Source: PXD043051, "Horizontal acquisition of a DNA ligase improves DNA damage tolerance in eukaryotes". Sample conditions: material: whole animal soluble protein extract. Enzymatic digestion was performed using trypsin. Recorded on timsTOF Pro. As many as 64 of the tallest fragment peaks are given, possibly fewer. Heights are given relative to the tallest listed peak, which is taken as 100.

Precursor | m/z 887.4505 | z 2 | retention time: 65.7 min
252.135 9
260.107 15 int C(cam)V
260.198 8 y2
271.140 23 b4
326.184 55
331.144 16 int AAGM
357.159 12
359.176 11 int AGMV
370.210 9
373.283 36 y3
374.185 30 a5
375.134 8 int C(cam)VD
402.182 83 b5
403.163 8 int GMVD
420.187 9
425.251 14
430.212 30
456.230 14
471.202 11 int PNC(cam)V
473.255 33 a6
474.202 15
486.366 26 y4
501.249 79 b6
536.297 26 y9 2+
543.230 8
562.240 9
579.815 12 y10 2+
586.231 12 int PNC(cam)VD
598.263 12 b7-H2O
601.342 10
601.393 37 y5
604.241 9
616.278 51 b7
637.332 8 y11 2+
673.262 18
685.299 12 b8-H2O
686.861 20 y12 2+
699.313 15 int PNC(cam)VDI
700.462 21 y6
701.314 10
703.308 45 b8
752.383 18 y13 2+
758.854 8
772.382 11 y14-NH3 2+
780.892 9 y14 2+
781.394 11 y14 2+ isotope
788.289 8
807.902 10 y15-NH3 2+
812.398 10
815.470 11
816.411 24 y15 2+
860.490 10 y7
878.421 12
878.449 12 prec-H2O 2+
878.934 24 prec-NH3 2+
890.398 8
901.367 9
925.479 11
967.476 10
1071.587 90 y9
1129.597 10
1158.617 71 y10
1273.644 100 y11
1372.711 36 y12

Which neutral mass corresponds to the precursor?
With 1.00728 as the proton mass, (m/z − 1.00728) × 2 = 1772.886 Da.

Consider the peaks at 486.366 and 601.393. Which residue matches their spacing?
Between the peaks lies a gap of 115.027, matching aspartate (D), for which the residue mass is 115.027.

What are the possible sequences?
AAAGMVDSPNC(cam)VDILIK, 0.99

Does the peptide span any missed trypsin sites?
Missed sites: 0.